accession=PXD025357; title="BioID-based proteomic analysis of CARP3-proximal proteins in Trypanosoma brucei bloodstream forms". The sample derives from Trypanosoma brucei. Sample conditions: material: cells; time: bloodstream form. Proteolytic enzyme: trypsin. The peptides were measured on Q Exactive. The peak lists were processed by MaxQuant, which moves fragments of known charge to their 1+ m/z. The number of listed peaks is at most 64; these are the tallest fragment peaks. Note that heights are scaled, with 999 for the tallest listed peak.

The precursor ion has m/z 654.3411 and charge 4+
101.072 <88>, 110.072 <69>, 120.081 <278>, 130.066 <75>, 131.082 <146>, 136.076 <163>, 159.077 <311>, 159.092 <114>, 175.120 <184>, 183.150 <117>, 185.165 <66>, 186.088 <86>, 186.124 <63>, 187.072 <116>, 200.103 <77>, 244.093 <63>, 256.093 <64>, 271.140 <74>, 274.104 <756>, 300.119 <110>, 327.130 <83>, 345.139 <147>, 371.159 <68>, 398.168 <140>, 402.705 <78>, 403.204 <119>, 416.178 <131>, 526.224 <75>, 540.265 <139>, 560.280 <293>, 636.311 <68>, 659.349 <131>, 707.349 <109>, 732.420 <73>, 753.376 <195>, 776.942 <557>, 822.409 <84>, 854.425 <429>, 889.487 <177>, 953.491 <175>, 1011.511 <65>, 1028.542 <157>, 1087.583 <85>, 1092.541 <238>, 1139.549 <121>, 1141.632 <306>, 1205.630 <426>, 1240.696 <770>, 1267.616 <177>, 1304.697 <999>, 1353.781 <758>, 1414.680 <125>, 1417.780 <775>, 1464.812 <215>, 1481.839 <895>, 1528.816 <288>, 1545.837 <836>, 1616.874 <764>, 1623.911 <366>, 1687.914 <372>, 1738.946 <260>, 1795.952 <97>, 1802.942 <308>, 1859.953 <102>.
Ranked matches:
#1 APLSHSNPILGLFGAGEVTGGVHGGNR, probable
Modifications: none | Formula: C114H180N36O35 | Calculated monoisotopic mass: 2613.3412 Da | Share of listed intensity explained: 14% | Bonds covered: 12 of 26 | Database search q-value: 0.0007 | Precursor neutral mass: 2613.335 Da | Residues whose order the peaks leave open: A1-N7, I9-G11, G14-A15, G16-E17, G20-V22, G24-N26
Assignments: 854.43 is y9, 120.08 is Imm-F, 753.38 is y8, 175.12 is y1, 1267.62 is y14, 953.49 is y10, 540.27 is y5, 1414.68 is y15, 1139.55 is y12, 403.20 is y4, 707.35 is b7, 1087.58 is b11, 402.71 is b8++, 110.07 is Imm-H